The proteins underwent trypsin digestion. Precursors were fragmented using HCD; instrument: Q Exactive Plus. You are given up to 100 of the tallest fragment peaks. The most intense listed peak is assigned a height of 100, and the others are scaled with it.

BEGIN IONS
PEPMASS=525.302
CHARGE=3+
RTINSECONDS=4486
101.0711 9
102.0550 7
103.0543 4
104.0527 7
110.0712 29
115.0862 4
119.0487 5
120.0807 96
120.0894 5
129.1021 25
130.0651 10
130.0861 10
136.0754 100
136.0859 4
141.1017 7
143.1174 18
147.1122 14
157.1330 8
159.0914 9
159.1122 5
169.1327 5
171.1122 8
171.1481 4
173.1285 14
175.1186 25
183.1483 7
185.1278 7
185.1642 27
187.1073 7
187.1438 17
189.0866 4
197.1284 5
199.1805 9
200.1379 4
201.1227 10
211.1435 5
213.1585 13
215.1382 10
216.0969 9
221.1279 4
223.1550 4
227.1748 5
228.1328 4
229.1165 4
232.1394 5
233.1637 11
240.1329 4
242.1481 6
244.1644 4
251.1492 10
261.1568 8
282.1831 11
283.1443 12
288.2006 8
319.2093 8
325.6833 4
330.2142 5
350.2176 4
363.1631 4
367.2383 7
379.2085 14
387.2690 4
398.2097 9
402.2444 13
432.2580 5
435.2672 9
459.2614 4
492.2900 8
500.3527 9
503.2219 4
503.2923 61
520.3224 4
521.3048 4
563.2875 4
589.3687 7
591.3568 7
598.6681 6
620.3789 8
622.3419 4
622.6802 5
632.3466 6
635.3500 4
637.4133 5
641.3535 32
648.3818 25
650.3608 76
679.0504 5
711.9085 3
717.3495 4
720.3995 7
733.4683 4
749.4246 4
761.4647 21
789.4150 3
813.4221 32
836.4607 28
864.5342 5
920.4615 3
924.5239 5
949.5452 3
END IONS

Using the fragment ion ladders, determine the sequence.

Converting the precursor at m/z 525.302 (3+) to neutral mass gives 1572.884 Da.

With water plus a proton (19.018) as the starting point, the y ladder from the C-terminus reads:
y1 175.1186: +156.1008 = R
y2 288.2006: +113.0820 = L/I
y3 402.2444: +114.0438 = N
y4 503.2923: +101.0479 = T
y5 650.3608: +147.0685 = F
y6 813.4221: +163.0613 = Y
Last y -> MH+ (whole peptide): 760.47 = a gap of unknown composition

Take a proton (1.007) as the start and read the b series from the N-terminus:
b2 242.1481: +241.1408 = a gap consistent with L/I + Q
b3 379.2085: +137.0604 = H
b4 492.2900: +113.0815 = L/I
b5 591.3568: +99.0668 = V
b6 648.3818: +57.0250 = G
b7 761.4647: +113.0829 = L/I
b8 924.5239: +163.0592 = Y

Sequence with mass gaps: {241.1408}HLVGLYFTNLR. L = Leu or Ile.

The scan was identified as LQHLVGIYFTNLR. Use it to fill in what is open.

Gap 241.1408 -> LQ (241.143)
Calculated mass 1572.878 Da; observed 1572.884 Da.

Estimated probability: 99%
Ions assigned: Imm-Y at 136.0754, Imm-F at 120.0807, y5 at 650.3608, y4 at 503.2923, y6 at 813.4221, Imm-H at 110.0712, internal-LV-CO at 185.1642, b6 at 648.3818, y1 at 175.1186, b7 at 761.4647, internal-GI-CO at 143.1174, b3 at 379.2085, y3 at 402.2444, internal-LV at 213.1585, internal-HL at 251.1492, Imm-Q at 101.0711, y6-H2O++ at 398.2097, internal-TN at 216.0969, y2 at 288.2006, b4 at 492.2900, internal-GI at 171.1122, b5 at 591.3568, y5-H2O at 632.3466, b2 at 242.1481, b8 at 924.5239, internal-HLV at 350.2176, y5++ at 325.6833, a7 at 733.4683, internal-HL-CO at 223.1550, internal-NL at 228.1328, internal-NL-CO at 200.1379, internal-FTN at 363.1631